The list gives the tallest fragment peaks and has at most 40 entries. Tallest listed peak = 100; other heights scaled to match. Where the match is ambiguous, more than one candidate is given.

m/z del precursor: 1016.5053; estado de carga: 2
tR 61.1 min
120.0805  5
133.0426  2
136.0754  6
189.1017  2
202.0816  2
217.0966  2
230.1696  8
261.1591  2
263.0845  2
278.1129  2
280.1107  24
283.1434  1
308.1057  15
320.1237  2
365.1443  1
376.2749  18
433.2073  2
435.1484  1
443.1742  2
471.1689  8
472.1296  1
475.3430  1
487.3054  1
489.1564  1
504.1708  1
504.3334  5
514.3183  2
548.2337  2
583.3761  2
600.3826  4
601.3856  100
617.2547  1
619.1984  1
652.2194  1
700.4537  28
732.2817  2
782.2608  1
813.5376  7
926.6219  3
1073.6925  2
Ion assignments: y(1) 376.2749 | y(2) 504.3334 | y(3) 601.3856 | y(4) 700.4537 | y(5) 813.5376 | y(6) 926.6219 | y(7) 1073.6925 | b(2) 308.1057 | b(3) 471.1689 | y(2)-NH3 487.3054 | y(3)-H2O 583.3761 | a(1) 133.0426 | a(2) 280.1107 | a(3) 443.1742 | internal NS 202.0816 | internal FL 261.1591 | internal YN 278.1129 | internal GDF 320.1237 | internal YNS 365.1443 | internal GDFL 433.2073 | internal DGDF 435.1484 | immonium F 120.0805 | immonium Y 136.0754 | tag ion 230.1696
Ranking:
  C(+57.02)FYNSDGDFLIVPQK(+229.16) (prob. 0.99)
Formula: C90[13C]4H139N20[15N]O27S
Calculated monoisotopic mass: 2030.9975 Da
Precursor error: -0.7 ppm
Intensity explained: 90%
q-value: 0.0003
From protein: Homogentisate 1,2-dioxygenase (Hgd, O09173)
Order not shown by the fragments: C1-F2, N4-D8

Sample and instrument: Sample source (organism): Mus musculus. Sample details: strain: C57BL/6N; sex: male and female mixed in TMT set. Proteolysis: trypsin. The fragmentation method was HCD, and the measurements were made on Orbitrap Exploris 240.